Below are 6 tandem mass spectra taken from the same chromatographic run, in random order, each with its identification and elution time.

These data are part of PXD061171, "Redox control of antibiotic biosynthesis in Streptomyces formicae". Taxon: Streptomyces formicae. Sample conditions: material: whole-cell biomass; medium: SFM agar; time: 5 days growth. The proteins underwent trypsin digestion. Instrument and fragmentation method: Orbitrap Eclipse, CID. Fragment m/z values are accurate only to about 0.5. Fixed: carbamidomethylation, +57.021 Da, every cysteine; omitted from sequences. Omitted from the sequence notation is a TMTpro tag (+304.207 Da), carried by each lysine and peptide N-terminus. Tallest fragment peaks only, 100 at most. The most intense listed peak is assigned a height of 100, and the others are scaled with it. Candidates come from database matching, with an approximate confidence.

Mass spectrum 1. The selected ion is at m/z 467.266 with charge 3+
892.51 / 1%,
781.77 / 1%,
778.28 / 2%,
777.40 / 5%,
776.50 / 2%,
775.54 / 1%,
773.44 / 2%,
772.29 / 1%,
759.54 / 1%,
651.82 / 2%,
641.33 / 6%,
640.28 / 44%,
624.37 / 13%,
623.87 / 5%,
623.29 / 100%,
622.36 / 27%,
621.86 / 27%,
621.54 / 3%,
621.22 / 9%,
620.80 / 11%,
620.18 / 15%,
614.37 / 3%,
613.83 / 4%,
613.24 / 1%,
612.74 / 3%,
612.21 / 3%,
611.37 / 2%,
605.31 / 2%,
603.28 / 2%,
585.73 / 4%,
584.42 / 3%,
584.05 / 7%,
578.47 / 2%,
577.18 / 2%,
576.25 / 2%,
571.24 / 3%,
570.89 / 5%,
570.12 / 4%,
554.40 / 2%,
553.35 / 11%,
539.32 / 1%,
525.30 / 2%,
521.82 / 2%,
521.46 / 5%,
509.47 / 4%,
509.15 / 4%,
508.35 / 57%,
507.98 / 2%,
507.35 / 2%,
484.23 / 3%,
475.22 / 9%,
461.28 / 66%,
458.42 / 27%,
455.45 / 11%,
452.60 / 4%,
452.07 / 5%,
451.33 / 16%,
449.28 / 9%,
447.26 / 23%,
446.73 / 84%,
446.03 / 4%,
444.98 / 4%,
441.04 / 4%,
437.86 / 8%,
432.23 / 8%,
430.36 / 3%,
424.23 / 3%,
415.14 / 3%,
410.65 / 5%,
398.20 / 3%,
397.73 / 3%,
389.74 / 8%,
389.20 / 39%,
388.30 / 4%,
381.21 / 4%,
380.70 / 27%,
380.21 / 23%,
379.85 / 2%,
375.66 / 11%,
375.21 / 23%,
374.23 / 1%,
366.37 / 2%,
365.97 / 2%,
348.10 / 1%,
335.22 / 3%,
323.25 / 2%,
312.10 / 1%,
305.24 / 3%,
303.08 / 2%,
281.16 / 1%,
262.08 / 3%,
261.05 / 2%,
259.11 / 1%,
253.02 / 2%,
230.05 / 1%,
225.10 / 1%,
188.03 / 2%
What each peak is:
m/z 451.33: y1 +K
m/z 508.35: y2 +G
m/z 623.29: y3 +D
m/z 424.23: y5(2+) +SH
m/z 553.35: b2 +TF
m/z 640.28: b3 +S
m/z 777.40: b4 +H
m/z 389.20: b4(2+)
m/z 446.73: b5(2+) +D
m/z 475.22: b6(2+) +G
m/z 605.31: y3-H2O
m/z 622.36: b3-H2O
m/z 380.21: b4-H2O(2+)
m/z 461.28: precursor-H2O(3+)
m/z 509.15: y2 isotope
m/z 554.40: b2 isotope
m/z 641.33: b3 isotope
m/z 778.28: b4 isotope
Peptide call: TFSHDGK [very high, 99%]
RT (min): 42.9

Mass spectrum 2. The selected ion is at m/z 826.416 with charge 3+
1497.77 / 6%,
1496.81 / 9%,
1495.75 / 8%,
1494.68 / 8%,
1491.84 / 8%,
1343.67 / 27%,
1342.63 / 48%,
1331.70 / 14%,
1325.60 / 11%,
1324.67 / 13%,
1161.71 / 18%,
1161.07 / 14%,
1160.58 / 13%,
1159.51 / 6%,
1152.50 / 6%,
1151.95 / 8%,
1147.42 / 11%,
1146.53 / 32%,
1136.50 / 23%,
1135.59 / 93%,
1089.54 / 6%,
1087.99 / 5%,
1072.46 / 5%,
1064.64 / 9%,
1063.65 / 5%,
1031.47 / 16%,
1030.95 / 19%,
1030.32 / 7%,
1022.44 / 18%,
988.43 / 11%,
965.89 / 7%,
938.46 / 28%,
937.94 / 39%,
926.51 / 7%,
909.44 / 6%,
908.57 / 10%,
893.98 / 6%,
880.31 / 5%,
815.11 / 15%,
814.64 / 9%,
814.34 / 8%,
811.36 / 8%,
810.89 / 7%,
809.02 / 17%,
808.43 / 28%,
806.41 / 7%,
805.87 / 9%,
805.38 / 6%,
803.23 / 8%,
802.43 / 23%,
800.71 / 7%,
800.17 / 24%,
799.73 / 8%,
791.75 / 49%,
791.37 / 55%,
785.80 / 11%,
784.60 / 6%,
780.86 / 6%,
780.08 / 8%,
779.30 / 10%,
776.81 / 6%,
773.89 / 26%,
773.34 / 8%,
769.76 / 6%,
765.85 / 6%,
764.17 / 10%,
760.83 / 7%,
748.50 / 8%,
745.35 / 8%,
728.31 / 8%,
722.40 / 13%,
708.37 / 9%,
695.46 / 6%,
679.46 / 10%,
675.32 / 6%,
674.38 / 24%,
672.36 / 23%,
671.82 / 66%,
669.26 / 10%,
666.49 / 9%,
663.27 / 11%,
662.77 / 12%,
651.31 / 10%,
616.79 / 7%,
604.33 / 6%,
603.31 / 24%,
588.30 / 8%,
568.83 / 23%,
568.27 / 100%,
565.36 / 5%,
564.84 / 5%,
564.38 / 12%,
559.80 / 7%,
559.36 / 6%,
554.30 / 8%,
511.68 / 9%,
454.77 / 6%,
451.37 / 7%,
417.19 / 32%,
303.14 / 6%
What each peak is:
m/z 303.14: y2 +QR
m/z 417.19: y3 +N
m/z 603.31: y4 +W
m/z 674.38: y5 +A
m/z 802.43: y6 +Q
m/z 988.43: y7 +W
m/z 1089.54: y8 +T
m/z 1146.53: y9 +G
m/z 1342.63: y11 +PV
m/z 671.82: y11(2+)
m/z 728.31: y12(2+) +L
m/z 785.80: y13(2+) +N
m/z 564.38: b2 +CV
m/z 651.31: b3 +S
m/z 722.40: b4 +A
m/z 779.30: b5 +G
m/z 908.57: b6 +E
m/z 1022.44: b7 +N
m/z 1135.59: b8 +L
m/z 568.27: b8(2+)
m/z 616.79: b9(2+) +P
m/z 1331.70: b10 +V
m/z 666.49: b10(2+)
m/z 745.35: b12(2+) +GT
m/z 937.94: b15(2+) +WQA
m/z 1030.95: b16(2+) +W
m/z 1087.99: b17(2+) +N
m/z 1072.46: y8-NH3
m/z 564.84: y9-H2O(2+)
m/z 1324.67: y11-H2O
m/z 604.33: y4 isotope
m/z 675.32: y5 isotope
m/z 803.23: y6 isotope
m/z 909.44: b6 isotope
m/z 1136.50: b8 isotope
m/z 1147.42: y9 isotope
m/z 1325.60: y11-H2O isotope
m/z 1343.67: y11 isotope
Peptide call: CVSAGENLPVGTWQAWNQR [very high, 99%]
RT (min): 79.9

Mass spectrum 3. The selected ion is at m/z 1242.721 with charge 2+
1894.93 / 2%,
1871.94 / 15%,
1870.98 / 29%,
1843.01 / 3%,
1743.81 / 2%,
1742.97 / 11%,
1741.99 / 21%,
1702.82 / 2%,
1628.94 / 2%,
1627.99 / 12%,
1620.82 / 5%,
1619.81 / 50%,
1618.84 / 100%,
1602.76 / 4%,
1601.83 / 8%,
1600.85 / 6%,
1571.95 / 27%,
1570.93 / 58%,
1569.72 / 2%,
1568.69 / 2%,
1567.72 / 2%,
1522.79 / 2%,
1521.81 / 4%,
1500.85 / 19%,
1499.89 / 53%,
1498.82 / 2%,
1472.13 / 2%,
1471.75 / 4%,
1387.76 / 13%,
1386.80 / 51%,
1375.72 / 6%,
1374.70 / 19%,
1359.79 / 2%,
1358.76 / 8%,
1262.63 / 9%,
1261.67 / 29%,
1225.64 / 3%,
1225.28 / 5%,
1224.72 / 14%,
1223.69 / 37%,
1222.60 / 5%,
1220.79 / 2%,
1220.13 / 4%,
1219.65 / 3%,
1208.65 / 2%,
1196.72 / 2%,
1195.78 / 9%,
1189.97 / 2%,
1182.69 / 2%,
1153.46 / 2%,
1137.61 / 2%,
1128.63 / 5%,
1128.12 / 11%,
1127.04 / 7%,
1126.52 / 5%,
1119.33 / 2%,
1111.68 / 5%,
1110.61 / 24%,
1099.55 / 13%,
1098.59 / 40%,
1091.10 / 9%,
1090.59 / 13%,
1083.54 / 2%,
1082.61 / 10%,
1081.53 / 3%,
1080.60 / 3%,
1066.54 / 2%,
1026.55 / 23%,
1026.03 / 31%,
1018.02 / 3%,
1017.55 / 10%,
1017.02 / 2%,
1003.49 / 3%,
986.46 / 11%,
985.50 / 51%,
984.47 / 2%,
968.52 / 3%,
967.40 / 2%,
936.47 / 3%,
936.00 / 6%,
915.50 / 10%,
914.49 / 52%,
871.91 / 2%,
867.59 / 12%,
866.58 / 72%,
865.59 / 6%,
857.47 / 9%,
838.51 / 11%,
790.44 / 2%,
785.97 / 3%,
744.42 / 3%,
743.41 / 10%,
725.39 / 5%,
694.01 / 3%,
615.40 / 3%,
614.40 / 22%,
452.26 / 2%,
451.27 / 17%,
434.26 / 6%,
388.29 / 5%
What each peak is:
m/z 451.27: y1 +K
m/z 614.40: y2 +Y
m/z 743.41: y3 +E
m/z 857.47: y4 +N
m/z 914.49: y5 +G
m/z 985.50: y6 +A
m/z 1098.59: y7 +L
m/z 1261.67: y8 +Y
m/z 1374.70: y9 +L
m/z 1521.81: y10 +F
m/z 1618.84: y11 +P
m/z 1026.03: y12(2+) +K
m/z 866.58: b2 +EK
m/z 1110.61: b4 +PF
m/z 1223.69: b5 +L
m/z 1386.80: b6 +Y
m/z 1499.89: b7 +L
m/z 1570.93: b8 +A
m/z 785.97: b8(2+)
m/z 1627.99: b9 +G
m/z 1741.99: b10 +N
m/z 1870.98: b11 +E
m/z 725.39: y3-H2O
m/z 967.40: y6-H2O
m/z 968.52: y6-NH3
m/z 1080.60: y7-H2O
m/z 1081.53: y7-NH3
m/z 1600.85: y11-H2O
m/z 1601.83: y11-NH3
m/z 838.51: a2
m/z 1082.61: a4
m/z 1195.78: a5
m/z 1358.76: a6
m/z 1843.01: a11
m/z 452.26: y1 isotope
m/z 615.40: y2 isotope
m/z 744.42: y3 isotope
m/z 867.59: b2 isotope
m/z 915.50: y5 isotope
m/z 986.46: y6 isotope
m/z 1099.55: y7 isotope
m/z 1111.68: b4 isotope
m/z 1224.72: b5 isotope
m/z 1262.63: y8 isotope
m/z 1375.72: y9 isotope
m/z 1387.76: b6 isotope
m/z 1500.85: b7 isotope
m/z 1522.79: y10 isotope
m/z 1571.95: b8 isotope
m/z 1602.76: y11-NH3 isotope
m/z 1619.81: y11 isotope
m/z 1628.94: b9 isotope
m/z 1742.97: b10 isotope
m/z 1871.94: b11 isotope
Peptide call: EKPFLYLAGNEYK [very high, 99%]
RT (min): 81.0

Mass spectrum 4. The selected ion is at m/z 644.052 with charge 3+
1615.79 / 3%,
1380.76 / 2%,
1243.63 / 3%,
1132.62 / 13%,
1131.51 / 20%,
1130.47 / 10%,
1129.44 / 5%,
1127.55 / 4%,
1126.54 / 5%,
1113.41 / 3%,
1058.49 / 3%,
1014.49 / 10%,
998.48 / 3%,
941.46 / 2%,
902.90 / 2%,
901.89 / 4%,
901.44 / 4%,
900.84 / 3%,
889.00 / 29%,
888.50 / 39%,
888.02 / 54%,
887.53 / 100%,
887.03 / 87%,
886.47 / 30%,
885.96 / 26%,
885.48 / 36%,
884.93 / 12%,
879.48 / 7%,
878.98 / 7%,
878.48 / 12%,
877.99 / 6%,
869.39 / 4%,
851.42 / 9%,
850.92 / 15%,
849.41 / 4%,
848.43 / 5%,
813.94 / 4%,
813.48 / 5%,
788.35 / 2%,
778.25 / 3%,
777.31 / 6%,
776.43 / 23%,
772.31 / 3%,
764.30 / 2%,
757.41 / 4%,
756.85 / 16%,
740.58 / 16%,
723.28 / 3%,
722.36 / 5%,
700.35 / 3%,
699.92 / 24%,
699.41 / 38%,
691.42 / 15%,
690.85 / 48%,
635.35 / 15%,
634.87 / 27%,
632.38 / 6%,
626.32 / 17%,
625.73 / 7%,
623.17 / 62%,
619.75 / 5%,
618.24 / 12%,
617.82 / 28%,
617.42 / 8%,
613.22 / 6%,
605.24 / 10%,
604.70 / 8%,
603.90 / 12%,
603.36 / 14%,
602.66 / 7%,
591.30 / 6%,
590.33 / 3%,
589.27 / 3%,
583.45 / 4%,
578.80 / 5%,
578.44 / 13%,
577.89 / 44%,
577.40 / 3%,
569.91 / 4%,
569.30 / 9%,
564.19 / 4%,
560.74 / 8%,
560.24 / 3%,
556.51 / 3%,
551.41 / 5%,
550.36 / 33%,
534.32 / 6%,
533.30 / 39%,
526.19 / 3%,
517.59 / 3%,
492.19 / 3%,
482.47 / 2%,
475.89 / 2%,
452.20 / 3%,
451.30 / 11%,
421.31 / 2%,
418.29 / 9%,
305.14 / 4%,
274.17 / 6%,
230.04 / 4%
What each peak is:
m/z 451.30: y1 +K
m/z 550.36: y2 +V
m/z 722.36: y4 +GD
m/z 577.89: y5(2+) +K
m/z 635.35: y6(2+) +D
m/z 699.41: y8(2+) +GA
m/z 756.85: y9(2+) +D
m/z 418.29: b1 +L
m/z 533.30: b2 +D
m/z 590.33: b3 +G
m/z 776.43: b5 +AD
m/z 605.24: b6(2+) +K
m/z 1380.76: b8 +GD
m/z 690.85: b8(2+)
m/z 740.58: b9(2+) +V
m/z 626.32: y6-H2O(2+)
m/z 569.30: y5-NH3(2+) or y5-H2O(2+)
m/z 452.20: y1 isotope
m/z 534.32: b2 isotope
m/z 551.41: y2 isotope
m/z 777.31: b5 isotope
Peptide call: LDGADKGDVK [very high, 99%]
RT (min): 55.2

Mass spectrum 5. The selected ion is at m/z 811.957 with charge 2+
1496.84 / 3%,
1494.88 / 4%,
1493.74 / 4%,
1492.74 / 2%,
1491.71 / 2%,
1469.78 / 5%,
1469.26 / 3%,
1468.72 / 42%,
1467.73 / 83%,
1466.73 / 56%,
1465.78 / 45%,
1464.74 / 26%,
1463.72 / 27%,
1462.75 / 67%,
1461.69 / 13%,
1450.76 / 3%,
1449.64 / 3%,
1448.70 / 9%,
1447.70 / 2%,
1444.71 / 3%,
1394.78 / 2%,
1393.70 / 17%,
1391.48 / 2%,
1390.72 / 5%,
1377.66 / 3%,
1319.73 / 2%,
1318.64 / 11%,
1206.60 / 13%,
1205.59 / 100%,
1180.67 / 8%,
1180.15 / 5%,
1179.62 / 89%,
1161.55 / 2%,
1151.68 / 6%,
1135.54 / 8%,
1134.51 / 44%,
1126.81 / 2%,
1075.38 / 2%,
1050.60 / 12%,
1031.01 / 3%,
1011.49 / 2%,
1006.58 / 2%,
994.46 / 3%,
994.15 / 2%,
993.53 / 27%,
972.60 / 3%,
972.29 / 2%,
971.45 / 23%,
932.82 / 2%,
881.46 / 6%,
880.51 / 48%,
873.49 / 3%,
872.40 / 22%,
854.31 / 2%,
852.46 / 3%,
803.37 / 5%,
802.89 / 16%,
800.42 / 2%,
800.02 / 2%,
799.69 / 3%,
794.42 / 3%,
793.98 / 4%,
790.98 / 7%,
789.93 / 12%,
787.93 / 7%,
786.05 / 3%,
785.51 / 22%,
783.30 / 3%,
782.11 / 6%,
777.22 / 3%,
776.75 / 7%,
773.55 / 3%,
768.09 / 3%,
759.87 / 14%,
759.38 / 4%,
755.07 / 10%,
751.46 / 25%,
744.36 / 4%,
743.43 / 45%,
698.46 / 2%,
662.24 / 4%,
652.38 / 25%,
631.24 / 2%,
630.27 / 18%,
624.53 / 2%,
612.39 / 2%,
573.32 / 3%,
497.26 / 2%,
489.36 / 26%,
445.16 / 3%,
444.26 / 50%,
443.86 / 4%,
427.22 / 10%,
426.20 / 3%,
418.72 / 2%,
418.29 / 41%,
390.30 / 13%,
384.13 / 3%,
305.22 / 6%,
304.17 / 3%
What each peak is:
m/z 444.26: y4
m/z 573.32: y5 +E
m/z 630.27: y6 +G
m/z 743.43: y7 +L
m/z 872.40: y8 +E
m/z 971.45: y9 +V
m/z 1134.51: y10 +Y
m/z 1205.59: y11 +A
m/z 418.29: b1 +L
m/z 489.36: b2 +A
m/z 652.38: b3 +Y
m/z 751.46: b4 +V
m/z 880.51: b5 +E
m/z 993.53: b6 +L
m/z 1050.60: b7 +G
m/z 1179.62: b8 +E
m/z 1377.66: b10 +PT
m/z 1448.70: b11 +A
m/z 426.20: y4-H2O
m/z 427.22: y4-NH3
m/z 1161.55: b8-H2O
m/z 390.30: a1
m/z 852.46: a5
m/z 1151.68: a8
m/z 802.89: precursor-H2O(2+)
m/z 445.16: y4 isotope
m/z 631.24: y6 isotope
m/z 744.36: y7 isotope
m/z 873.49: y8 isotope
m/z 881.46: b5 isotope
m/z 972.29: y9 isotope
m/z 1135.54: y10 isotope
m/z 1206.60: y11 isotope
m/z 1449.64: b11 isotope
Peptide call: LAYVELGEPTAR [very high, 99%]
RT (min): 74.6

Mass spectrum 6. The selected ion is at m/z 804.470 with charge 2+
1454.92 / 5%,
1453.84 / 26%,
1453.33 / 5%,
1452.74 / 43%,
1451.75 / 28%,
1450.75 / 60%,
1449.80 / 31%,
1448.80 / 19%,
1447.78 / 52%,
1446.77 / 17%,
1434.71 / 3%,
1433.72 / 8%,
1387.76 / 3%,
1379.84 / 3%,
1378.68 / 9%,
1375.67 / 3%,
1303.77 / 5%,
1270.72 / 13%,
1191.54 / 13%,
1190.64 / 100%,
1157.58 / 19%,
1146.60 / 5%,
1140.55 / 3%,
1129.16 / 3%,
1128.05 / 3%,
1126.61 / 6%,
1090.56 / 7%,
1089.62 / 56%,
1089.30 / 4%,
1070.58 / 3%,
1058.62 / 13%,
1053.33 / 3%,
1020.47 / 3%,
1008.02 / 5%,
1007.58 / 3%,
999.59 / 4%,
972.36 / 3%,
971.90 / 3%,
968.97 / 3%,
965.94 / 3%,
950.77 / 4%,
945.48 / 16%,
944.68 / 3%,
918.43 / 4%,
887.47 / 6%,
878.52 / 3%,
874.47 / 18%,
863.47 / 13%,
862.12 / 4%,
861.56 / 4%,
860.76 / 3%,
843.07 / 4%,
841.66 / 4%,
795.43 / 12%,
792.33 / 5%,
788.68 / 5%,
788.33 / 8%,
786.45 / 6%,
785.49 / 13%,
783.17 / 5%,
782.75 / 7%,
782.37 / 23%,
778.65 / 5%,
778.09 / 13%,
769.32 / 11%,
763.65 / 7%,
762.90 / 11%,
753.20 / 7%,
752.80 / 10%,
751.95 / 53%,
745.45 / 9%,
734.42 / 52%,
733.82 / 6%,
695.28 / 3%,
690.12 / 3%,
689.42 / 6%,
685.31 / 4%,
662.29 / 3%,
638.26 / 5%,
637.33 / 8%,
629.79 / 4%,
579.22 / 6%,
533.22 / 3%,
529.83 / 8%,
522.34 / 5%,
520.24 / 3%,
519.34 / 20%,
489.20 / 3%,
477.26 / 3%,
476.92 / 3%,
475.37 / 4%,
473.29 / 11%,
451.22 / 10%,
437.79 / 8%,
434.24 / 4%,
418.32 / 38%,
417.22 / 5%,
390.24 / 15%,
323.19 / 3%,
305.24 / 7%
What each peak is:
m/z 451.22: y3 +LYR
m/z 734.42: y6 +ALV
m/z 863.47: y7 +E
m/z 1089.62: y9 +PE
m/z 1190.64: y10 +T
m/z 418.32: b1 +I
m/z 519.34: b2 +T
m/z 745.45: b4 +PE
m/z 874.47: b5 +E
m/z 945.48: b6 +A
m/z 1058.62: b7 +L
m/z 1157.58: b8 +V
m/z 1270.72: b9 +L
m/z 1433.72: b10 +Y
m/z 434.24: y3-NH3
m/z 390.24: a1
m/z 795.43: precursor-H2O(2+)
m/z 520.24: b2 isotope
m/z 1090.56: y9 isotope
m/z 1191.54: y10 isotope
m/z 1434.71: b10 isotope
Peptide call: ITPEEALVLYR [very high, 99%]
RT (min): 84.6